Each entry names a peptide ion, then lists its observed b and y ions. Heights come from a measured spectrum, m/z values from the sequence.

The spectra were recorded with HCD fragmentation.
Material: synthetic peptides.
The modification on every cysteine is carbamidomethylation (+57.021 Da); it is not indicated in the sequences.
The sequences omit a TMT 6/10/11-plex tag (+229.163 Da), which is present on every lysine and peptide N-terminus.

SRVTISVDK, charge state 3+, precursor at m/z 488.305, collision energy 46
BEGIN PEAKS
237.155 <440> "b2^2"
286.690 <30> "b3^2"
317.202 <140> "b1"
337.213 <120> "b4^2"
376.276 <1000> "y1"
393.755 <60> "b5^2"
437.271 <220> "b6^2"
446.271 <10> "y6^2"
473.303 <190> "b2"
486.806 <50> "b7^2"
491.303 <750> "y2"
495.805 <40> "y7^2"
544.319 <180> "b8^2"
572.372 <40> "b3"
590.371 <230> "y3"
673.419 <100> "b4"
677.403 <460> "y4"
786.503 <50> "b5"
790.487 <90> "y5"
873.536 <110> "b6"
891.535 <50> "y6"
972.604 <30> "b7"
990.603 <30> "y7"
1087.631 <80> "b8"
END PEAKS

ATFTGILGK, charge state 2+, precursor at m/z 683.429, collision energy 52
BEGIN PEAKS
301.207 <1000> "b1"
330.236 <30> "y4^2"
376.276 <170> "y1"
402.255 <720> "b2"
433.297 <320> "y2"
546.381 <170> "y3"
549.323 <270> "b3"
650.371 <250> "b4"
659.465 <20> "y4"
707.393 <320> "b5"
716.487 <40> "y5"
820.477 <30> "b6"
END PEAKS

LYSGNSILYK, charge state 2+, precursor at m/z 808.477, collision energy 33
BEGIN PEAKS
343.254 <840> "b1"
376.276 <1000> "y1"
506.318 <370> "b2"
539.339 <440> "y2"
593.350 <180> "b3"
650.371 <130> "b4"
652.423 <370> "y3"
764.414 <160> "b5"
851.446 <230> "b6"
964.530 <200> "b7"
1023.604 <70> "y7"
1077.614 <170> "b8"
1110.636 <120> "y8"
1273.699 <130> "y9"
END PEAKS

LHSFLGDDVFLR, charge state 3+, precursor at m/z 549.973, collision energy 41
BEGIN PEAKS
175.119 <440> "y1"
240.660 <1000> "b2^2"
284.176 <790> "b3^2"
288.203 <90> "y2"
343.254 <770> "b1"
357.710 <110> "b4^2"
414.252 <20> "b5^2"
435.271 <220> "y3"
480.313 <740> "b2"
534.340 <630> "y4"
557.790 <40> "b8^2"
567.345 <630> "b3"
649.367 <420> "y5"
714.414 <120> "b4"
764.394 <120> "y6"
821.415 <680> "y7"
934.499 <260> "y8"
1081.568 <40> "y9"
1114.573 <10> "b8"
1168.600 <20> "y10"
END PEAKS

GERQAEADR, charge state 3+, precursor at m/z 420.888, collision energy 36
BEGIN PEAKS
175.119 <1000> "y1"
181.095 <70> "y3^2"
286.671 <270> "b3^2"
287.192 <100> "b1"
290.146 <100> "y2"
350.701 <40> "b4^2"
361.183 <340> "y3"
386.219 <90> "b5^2"
416.234 <190> "b2"
423.215 <130> "y7^2"
450.740 <340> "b6^2"
486.259 <120> "b7^2"
490.226 <310> "y4"
543.773 <460> "b8^2"
561.263 <330> "y5"
572.335 <140> "b3"
689.321 <170> "y6"
END PEAKS

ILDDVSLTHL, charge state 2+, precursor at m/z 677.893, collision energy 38
BEGIN PEAKS
132.102 <50> "y1"
269.161 <1000> "y2"
343.254 <360> "b1"
370.208 <220> "y3"
456.338 <120> "b2"
571.365 <250> "b3"
669.393 <80> "y6"
686.392 <750> "b4"
785.461 <400> "b5"
872.493 <580> "b6"
985.577 <210> "b7"
1086.624 <320> "b8"
END PEAKS

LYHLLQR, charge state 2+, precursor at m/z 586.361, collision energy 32
BEGIN PEAKS
175.119 <1000> "y1"
303.178 <70> "y2"
343.254 <540> "b1"
378.734 <350> "b4^2"
416.262 <100> "y3"
435.276 <130> "b5^2"
499.305 <270> "b6^2"
506.318 <300> "b2"
529.346 <160> "y4"
643.377 <500> "b3"
666.405 <280> "y5"
756.461 <340> "b4"
829.468 <520> "y6"
869.545 <320> "b5"
997.603 <270> "b6"
END PEAKS

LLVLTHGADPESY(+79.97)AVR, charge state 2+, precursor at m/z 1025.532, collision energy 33
BEGIN PEAKS
175.119 <130> "y1"
274.187 <10> "y2"
343.254 <250> "b1"
345.224 <20> "y3"
456.338 <300> "b2"
555.407 <390> "b3"
575.345 <20> "b9^2"
588.254 <10> "y4"
641.267 <20> "y11^2"
668.491 <260> "b4"
675.286 <100> "y5"
691.790 <10> "y12^2"
769.539 <210> "b5"
854.409 <30> "y15^2"
888.942 <30> "b14^2"
901.382 <1000> "y7"
906.597 <70> "b6"
963.619 <40> "b7"
1034.656 <50> "b8"
1087.446 <30> "y9"
1144.467 <130> "y10"
1149.683 <460> "b9"
1281.526 <80> "y11"
1375.778 <10> "b11"
1382.574 <80> "y12"
1495.658 <60> "y13"
1594.726 <30> "y14"
1707.810 <20> "y15"
END PEAKS